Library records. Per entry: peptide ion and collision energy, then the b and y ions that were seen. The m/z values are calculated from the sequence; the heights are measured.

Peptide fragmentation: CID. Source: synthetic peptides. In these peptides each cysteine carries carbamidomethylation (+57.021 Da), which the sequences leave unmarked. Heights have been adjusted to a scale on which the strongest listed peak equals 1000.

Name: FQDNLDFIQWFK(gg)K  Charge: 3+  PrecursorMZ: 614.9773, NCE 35
276.134 ... 120 = b2
361.703 ... 50 = y4++
389.251 ... 100 = y2
391.161 ... 20 = b3
425.732 ... 60 = y5++
482.274 ... 80 = y6++
505.204 ... 20 = b4
536.319 ... 240 = y3
555.808 ... 70 = y7++
669.864 ... 30 = y9++
722.398 ... 430 = y4
726.885 ... 40 = y10++
733.315 ... 120 = b6
784.399 ... 1000 = y11++
848.428 ... 70 = y12++
850.457 ... 220 = y5
880.384 ... 260 = b7
963.541 ... 20 = y6
993.468 ... 60 = b8
1110.609 ... 10 = y7
1121.526 ... 70 = b9

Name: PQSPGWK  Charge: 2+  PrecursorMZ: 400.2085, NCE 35
147.113 ... 156 = y1
226.119 ... 479 = b2
244.137 ... 10 = y4++
287.653 ... 21 = y5++
313.151 ... 198 = b3
333.192 ... 83 = y2
351.682 ... 21 = y6++
390.214 ... 167 = y3
410.203 ... 21 = b4
467.225 ... 135 = b5
487.266 ... 240 = y4
574.298 ... 1000 = y5
653.304 ... 125 = b6
702.357 ... 302 = y6

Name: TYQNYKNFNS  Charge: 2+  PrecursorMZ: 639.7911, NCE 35
220.093 ... 71 = y2
265.118 ... 179 = b2
367.161 ... 54 = y3
393.177 ... 107 = b3
443.706 ... 18 = y7++
456.714 ... 54 = b7++
481.204 ... 107 = y4
507.220 ... 107 = b4
507.736 ... 518 = y8++
530.248 ... 71 = b8++
587.270 ... 1000 = b9++
589.267 ... 107 = y9++
609.299 ... 607 = y5
670.283 ... 322 = b5
772.362 ... 161 = y6
798.378 ... 71 = b6
886.405 ... 322 = y7
912.421 ... 107 = b7
1014.464 ... 268 = y8
1059.489 ... 339 = b8

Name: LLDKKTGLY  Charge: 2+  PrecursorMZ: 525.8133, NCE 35
182.081 ... 80 = y1
227.175 ... 170 = b2
295.165 ... 30 = y2
342.202 ... 120 = b3
350.224 ... 20 = b6++
355.216 ... 110 = y6++
378.734 ... 30 = b7++
412.729 ... 520 = y7++
435.276 ... 150 = b8++
453.234 ... 30 = y4
469.271 ... 490 = y8++
470.297 ... 200 = b4
581.329 ... 190 = y5
598.392 ... 60 = b5
699.440 ... 50 = b6
709.424 ... 340 = y6
756.461 ... 140 = b7
824.451 ... 1000 = y7
869.545 ... 150 = b8
937.535 ... 60 = y8

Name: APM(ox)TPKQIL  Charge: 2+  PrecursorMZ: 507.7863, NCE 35
169.097 ... 22 = b2
245.186 ... 202 = y2
316.133 ... 22 = b3
350.224 ... 11 = y6++
373.245 ... 56 = y3
385.697 ... 90 = b7++
417.180 ... 247 = b4
423.741 ... 135 = y7++
442.239 ... 1000 = b8++
472.268 ... 618 = y8++
501.340 ... 11 = y4
598.392 ... 259 = y5
642.328 ... 214 = b6
699.440 ... 180 = y6
770.387 ... 596 = b7
846.475 ... 124 = y7
883.471 ... 618 = b8